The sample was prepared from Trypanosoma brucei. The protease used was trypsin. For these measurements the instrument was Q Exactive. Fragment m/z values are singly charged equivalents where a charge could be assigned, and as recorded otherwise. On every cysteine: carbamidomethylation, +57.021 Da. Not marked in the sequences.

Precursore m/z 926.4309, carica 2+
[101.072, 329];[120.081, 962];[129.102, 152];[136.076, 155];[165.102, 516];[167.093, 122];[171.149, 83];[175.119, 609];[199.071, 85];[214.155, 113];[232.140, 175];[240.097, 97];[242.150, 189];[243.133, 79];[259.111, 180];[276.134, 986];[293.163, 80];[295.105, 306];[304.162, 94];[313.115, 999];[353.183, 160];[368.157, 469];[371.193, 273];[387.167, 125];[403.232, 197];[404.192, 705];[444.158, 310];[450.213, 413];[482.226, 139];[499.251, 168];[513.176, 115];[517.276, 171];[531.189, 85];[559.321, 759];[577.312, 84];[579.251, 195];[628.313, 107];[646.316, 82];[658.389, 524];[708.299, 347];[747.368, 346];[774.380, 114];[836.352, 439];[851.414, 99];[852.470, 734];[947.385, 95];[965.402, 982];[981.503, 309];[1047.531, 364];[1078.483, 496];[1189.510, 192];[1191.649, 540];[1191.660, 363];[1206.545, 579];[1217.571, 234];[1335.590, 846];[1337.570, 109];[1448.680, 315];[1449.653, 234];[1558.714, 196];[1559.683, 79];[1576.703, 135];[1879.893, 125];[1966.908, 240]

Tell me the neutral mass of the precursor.
First m/z − 1.00728, then × 2: 1850.847 Da.

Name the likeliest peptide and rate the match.
FQQLEQLEQEESMGR (0.99)

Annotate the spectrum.
276.134 b2, 965.402 y8, 120.081 imm(F), 1335.590 y11, 404.192 b3, 175.119 y1, 1206.545 y10, 1078.483 y9, 836.352 y7, 450.213 y4, 708.299 y6, 101.072 imm(Q), 1448.680 y12, 371.193 internal-QLE, 1558.714 y13-H2O, 579.251 y5, 1189.510 y10-NH3, 242.150 internal-QL, 259.111 b2-NH3, 232.140 y2, 517.276 b4, 499.251 internal-QQLE, 353.183 internal-QLE-H2O, 1576.703 y13, 387.167 b3-NH3, 774.380 b6, 214.155 internal-QL-CO, 628.313 b5-H2O, 947.385 y8-H2O, 646.316 b5, 1559.683 y13-NH3, 243.133 internal-LE

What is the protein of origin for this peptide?
Flagellar attachment zone protein 1 conserved domain-containing protein (TB927.1.4310, Q4GYE7), residues 1147 to 1161.